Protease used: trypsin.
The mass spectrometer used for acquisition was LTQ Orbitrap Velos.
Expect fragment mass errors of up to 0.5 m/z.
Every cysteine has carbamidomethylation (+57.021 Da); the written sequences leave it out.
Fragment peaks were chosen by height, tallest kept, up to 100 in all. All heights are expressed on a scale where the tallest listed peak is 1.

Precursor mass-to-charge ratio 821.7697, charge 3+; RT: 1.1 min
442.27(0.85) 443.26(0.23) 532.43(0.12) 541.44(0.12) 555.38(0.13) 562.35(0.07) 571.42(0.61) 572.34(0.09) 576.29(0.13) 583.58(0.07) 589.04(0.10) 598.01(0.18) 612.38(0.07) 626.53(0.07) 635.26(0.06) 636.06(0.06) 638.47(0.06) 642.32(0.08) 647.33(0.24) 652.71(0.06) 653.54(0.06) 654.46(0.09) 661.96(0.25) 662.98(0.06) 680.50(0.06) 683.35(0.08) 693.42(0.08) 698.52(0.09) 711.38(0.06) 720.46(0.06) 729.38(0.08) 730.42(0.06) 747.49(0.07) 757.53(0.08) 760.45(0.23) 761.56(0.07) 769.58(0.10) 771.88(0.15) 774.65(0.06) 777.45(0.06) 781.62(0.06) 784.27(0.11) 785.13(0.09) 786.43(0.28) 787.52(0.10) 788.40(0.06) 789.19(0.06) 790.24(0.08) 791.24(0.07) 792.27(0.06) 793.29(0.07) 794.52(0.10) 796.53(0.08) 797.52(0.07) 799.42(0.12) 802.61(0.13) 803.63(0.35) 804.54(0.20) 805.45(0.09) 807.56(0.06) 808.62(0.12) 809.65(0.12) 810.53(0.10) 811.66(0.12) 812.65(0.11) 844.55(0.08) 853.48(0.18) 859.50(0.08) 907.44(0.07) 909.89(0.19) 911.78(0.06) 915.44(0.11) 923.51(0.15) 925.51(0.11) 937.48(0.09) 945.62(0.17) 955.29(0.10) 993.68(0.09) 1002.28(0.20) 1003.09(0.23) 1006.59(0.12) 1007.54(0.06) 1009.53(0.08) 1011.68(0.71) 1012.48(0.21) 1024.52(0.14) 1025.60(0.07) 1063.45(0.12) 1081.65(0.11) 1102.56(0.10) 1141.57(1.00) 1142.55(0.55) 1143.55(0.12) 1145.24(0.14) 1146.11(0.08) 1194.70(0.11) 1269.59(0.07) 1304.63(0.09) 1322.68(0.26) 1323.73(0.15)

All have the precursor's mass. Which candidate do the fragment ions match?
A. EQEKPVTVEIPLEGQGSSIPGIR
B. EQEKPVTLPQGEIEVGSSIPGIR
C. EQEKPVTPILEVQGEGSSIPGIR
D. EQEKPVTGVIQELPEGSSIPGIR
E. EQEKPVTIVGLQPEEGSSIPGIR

The answer is E.

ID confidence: almost certain
Fragment assignments: {"y4": 442.27, "y5": 555.38, "y6": 642.32, "y7": 729.38, "y8": 786.43, "y9": 915.44, "y11": 1141.57, "y11^2": 571.42, "y12": 1269.59, "y12^2": 635.26, "y14^2": 720.46, "b5": 612.38, "b8": 925.51, "b9": 1024.52, "b10": 1081.65, "b10^2": 541.44, "b11": 1194.70, "b11^2": 598.01, "b12": 1322.68, "b12^2": 661.96, "b19^2": 1011.68, "b22^2": 1145.24, "b8-H2O": 907.44, "b9-H2O": 1006.59, "y4 isotope": 443.26, "y8 isotope": 787.52, "b9 isotope": 1025.60, "y11 isotope": 1142.55, "b12 isotope": 1323.73}